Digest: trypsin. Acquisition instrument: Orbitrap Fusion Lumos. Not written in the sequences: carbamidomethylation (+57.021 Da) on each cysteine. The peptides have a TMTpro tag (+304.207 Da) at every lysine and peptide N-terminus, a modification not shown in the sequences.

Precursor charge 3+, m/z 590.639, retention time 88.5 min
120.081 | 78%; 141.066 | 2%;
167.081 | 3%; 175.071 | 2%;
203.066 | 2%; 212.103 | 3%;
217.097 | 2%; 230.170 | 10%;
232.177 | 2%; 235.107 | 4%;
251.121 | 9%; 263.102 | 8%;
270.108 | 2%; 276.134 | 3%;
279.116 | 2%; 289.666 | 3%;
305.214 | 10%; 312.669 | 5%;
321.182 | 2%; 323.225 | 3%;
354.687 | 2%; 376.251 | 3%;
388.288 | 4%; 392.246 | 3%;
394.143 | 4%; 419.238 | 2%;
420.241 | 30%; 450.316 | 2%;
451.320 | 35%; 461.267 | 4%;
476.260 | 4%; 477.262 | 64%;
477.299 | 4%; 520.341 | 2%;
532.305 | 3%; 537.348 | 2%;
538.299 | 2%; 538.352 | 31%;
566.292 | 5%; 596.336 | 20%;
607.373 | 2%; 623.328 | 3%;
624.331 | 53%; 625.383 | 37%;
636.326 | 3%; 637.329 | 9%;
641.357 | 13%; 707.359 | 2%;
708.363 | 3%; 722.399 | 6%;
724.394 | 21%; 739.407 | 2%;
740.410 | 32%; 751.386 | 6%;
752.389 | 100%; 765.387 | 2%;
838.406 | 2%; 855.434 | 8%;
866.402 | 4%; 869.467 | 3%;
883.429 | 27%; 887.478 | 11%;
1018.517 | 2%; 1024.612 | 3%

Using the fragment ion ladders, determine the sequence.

Taking the precursor at m/z 590.639 with its charge of 3+, we get a neutral mass of 1768.895 Da.

Start at 19.018 (water plus a proton) and follow the y series from the C-terminus:
y1 451.320: +432.302 = K(+304.21)
y2 538.352: +87.032 = S
y3 625.383: +87.031 = S
y4 740.410: +115.027 = D
y5 887.478: +147.068 = F
y6 1018.517: +131.039 = M
Whole peptide (MH+) minus the last y ion: 751.39 = a gap of unknown composition

In the b series, reading runs from the N-terminus and begins at a proton (1.007):
b1 420.241: +419.234 = a gap consistent with D, after taking off the terminal +304.21
b2 477.262: +57.021 = G
b3 624.331: +147.069 = F
b4 752.389: +128.058 = Q
b5 883.429: +131.040 = M

Sequence with mass gaps: (419.234 Da)GFQMFDSSK.

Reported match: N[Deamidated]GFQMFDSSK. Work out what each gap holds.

The gap of 419.234 is [TMTpro]-N[Deamidated], calculated 419.234.
Whole peptide: calculated 1768.895 Da, measured 1768.895.

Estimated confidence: firm
Ion assignments: immonium F at 120.081, int SS at 175.071, int DS at 203.066, int FD-CO at 235.107, int MF-CO at 251.121, int FD at 263.102, int FQ at 276.134, int MF at 279.116, cleaved tag at 305.214, a1 at 392.246, int MFD at 394.143, b1 at 420.241, y1 at 451.320, b2 at 477.262, y2-H2O at 520.341, y2 at 538.352, a3 at 596.336, y3-H2O at 607.373, b3 at 624.331, y3 at 625.383, y4-H2O at 722.399, a4 at 724.394, y4 at 740.410, b4 at 752.389, a5 at 855.434, b5-NH3 at 866.402, y5-H2O at 869.467, b5 at 883.429, y5 at 887.478, y6 at 1018.517